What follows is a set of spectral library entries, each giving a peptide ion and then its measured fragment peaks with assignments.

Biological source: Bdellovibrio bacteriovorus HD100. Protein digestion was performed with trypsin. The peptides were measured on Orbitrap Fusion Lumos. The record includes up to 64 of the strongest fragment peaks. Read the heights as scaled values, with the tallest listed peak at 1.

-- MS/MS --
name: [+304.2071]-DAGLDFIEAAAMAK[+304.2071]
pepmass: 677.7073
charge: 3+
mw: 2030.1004
120.081   0.30 "imm F"
201.087   0.02 "internal EA"
214.118   0.01 "internal AAA"
226.812   0.02
226.828   0.06
230.170   0.02
233.165   0.02
235.107   0.02 "internal DF-CO"
243.134   0.08 "internal IE"
263.102   0.02 "internal DF"
272.124   0.03 "internal EAA"
305.215   0.02 "intact tag"
314.170   0.03 "internal IEA"
331.196   0.06
343.161   0.01 "internal EAAA"
388.289   0.02
388.709   0.15
390.202   0.05 "internal FIE"
420.241   0.04 "b1"
448.246   0.03
450.319   0.02
451.320   0.44 "y1"
461.741   0.02
462.243   0.40
491.279   0.04 "b2"
495.783   0.06
504.788   0.03
518.785   0.51
521.353   0.04
522.357   0.58 "y2"
548.300   0.12 "b3"
574.298   0.02
583.306   0.27
618.825   0.09
633.389   0.01 "a4"
635.388   0.01 "y3-H2O"
652.392   0.01
653.398   0.37 "y3"
661.384   0.14 "b4"
723.434   0.01
724.435   0.28 "y4"
775.409   0.05
776.411   1.00 "b5"
795.471   0.11 "y5"
866.510   0.05 "y6"
895.483   0.03 "a6"
905.474   0.01 "b6-H2O"
922.478   0.05
923.479   0.97 "b6"
995.550   0.04 "y7"
1008.569   0.01 "a7"
1036.563   0.12 "b7"
1165.605   0.05 "b8"
1236.640   0.01 "b9"
1307.678   0.01 "b10"
Probability: 99%